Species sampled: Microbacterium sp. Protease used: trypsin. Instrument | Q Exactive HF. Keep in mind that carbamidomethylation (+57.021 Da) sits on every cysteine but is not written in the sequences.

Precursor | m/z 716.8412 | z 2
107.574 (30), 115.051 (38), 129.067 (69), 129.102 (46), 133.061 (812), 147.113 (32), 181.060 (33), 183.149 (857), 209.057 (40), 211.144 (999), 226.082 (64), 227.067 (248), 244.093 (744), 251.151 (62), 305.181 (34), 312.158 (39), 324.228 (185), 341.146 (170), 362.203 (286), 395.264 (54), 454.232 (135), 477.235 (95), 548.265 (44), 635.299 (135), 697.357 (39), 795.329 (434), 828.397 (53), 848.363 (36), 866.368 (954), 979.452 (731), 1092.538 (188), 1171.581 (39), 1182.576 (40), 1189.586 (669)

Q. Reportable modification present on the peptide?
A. No modification to report.

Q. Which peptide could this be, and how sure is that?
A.
* DQPLIACSADGSAK: high

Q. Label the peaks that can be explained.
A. 147.113 -> y(1), 305.181 -> y(3), 362.203 -> y(4), 477.235 -> y(5), 548.265 -> y(6), 635.299 -> y(7), 795.329 -> y(8), 866.368 -> y(9), 979.452 -> y(10), 1092.538 -> y(11), 1189.586 -> y(12), 244.093 -> b(2), 341.146 -> b(3), 454.232 -> b(4), 129.102 -> y(1)-H2O, 848.363 -> y(9)-H2O, 1171.581 -> y(12)-H2O, 226.082 -> b(2)-H2O, 227.067 -> b(2)-NH3, 183.149 -> int(PL-CO), 211.144 -> int(PL), 324.228 -> int(PLI), 395.264 -> int(PLIA)

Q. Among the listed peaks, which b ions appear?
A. b2, b3 and b4.

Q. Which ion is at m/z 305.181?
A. The ion at m/z 305.181 is y(3), corresponding to the last 3 residues (SAK), charge 1+.

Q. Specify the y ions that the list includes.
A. y1, y3, y4, y5, y6, y7, y8, y9, y10, y11 and y12.

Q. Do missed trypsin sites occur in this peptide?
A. Missed sites: 0.